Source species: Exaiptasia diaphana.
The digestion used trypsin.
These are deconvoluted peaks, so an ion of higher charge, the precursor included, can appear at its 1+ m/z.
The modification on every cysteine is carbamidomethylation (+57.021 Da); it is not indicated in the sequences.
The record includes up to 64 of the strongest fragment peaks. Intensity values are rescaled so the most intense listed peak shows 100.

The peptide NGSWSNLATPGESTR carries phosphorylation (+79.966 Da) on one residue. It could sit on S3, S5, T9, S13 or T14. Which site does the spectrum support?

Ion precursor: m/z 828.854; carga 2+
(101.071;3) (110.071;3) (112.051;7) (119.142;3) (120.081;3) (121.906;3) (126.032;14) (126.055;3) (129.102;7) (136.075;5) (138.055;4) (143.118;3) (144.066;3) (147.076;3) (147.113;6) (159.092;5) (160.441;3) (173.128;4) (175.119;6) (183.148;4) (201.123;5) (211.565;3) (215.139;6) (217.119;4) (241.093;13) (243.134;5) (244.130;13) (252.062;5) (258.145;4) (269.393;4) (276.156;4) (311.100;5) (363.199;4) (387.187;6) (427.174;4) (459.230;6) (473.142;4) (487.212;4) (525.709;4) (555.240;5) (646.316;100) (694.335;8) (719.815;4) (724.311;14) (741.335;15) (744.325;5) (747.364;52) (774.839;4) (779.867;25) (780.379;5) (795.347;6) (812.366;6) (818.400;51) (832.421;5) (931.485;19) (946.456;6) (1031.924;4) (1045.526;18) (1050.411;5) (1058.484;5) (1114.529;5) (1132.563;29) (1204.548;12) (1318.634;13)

The modification is placed on S3, which gives NGS(ph)WSNLATPGESTR. Supporting ion data: y11 at 1132.563 and y12 at 1318.634. Fit: S3, not S5. It is S3, and not T9, that fits y7 at 747.364, y8 at 818.400 and y11 at 1132.563. On the basis of y6 at 646.316, y7 at 747.364 and y8 at 818.400, the site that fits is S3, not S13.

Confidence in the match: 99%
Fragment matches: 175.119 [y1] | 363.199 [y3] | 646.316 [y6] | 747.364 [y7] | 818.400 [y8] | 931.485 [y9] | 1045.526 [y10] | 1132.563 [y11] | 1318.634 [y12] | 694.335 [y13-H3PO4++] | 241.093 [b3-H3PO4] | 427.174 [b4-H3PO4] | 741.335 [b7-H3PO4] | 812.366 [b8-H3PO4] | 779.867 [p-H3PO4++] | 159.092 [imm. W]